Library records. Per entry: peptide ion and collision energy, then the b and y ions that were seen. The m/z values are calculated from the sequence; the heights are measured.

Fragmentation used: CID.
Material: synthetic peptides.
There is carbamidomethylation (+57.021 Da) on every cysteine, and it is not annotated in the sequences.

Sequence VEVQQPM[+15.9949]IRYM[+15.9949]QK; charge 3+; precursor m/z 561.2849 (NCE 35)
1) 1098.543 <1> <y8>
2) 941.476 <1> <b8>
3) 854.455 <1> <y6>
4) 828.392 <1> <b7>
5) 791.889 <13> <y12^2>
6) 768.371 <1> <b12^2>
7) 727.368 <100> <y11^2>
8) 681.357 <1> <b6>
9) 677.834 <33> <y10^2>
10) 613.805 <18> <y9^2>
11) 585.270 <1> <y4>
12) 584.304 <3> <b5>
13) 549.775 <35> <y8^2>
14) 501.249 <1> <y7^2>
15) 456.245 <2> <b4>
16) 371.189 <1> <y5^2>
17) 328.187 <4> <b3>
18) 293.139 <1> <y4^2>
19) 275.171 <1> <y2>
20) 229.118 <16> <b2>

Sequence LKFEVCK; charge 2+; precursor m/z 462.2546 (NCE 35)
1) 810.418 <2> <y6>
2) 777.396 <3> <b6>
3) 682.323 <100> <y5>
4) 617.366 <2> <b5>
5) 535.254 <9> <y4>
6) 518.297 <2> <b4>
7) 406.212 <25> <y3>
8) 405.713 <25> <y6^2>
9) 389.255 <4> <b3>
10) 389.202 <4> <b6^2>
11) 341.665 <1> <y5^2>
12) 309.186 <1> <b5^2>
13) 307.143 <4> <y2>
14) 268.131 <1> <y4^2>
15) 259.652 <1> <b4^2>
16) 242.186 <15> <b2>
17) 147.113 <1> <y1>

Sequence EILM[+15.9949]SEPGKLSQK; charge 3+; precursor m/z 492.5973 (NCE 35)
1) 973.531 <1> <y9>
2) 886.499 <1> <y8>
3) 816.381 <1> <b7>
4) 757.457 <15> <y7>
5) 719.328 <1> <b6>
6) 673.871 <2> <y12^2>
7) 665.340 <1> <b12^2>
8) 660.404 <1> <y6>
9) 617.329 <57> <y11^2>
10) 603.382 <1> <y5>
11) 601.310 <1> <b11^2>
12) 590.285 <1> <b5>
13) 560.787 <71> <y10^2>
14) 557.794 <1> <b10^2>
15) 503.253 <1> <b4>
16) 501.252 <1> <b9^2>
17) 487.269 <48> <y9^2>
18) 475.287 <7> <y4>
19) 443.753 <19> <y8^2>
20) 379.232 <100> <y7^2>
21) 362.203 <4> <y3>
22) 356.218 <1> <b3>
23) 330.706 <1> <y6^2>
24) 302.195 <1> <y5^2>
25) 275.171 <1> <y2>
26) 243.134 <2> <b2>
27) 238.147 <1> <y4^2>
28) 147.113 <1> <y1>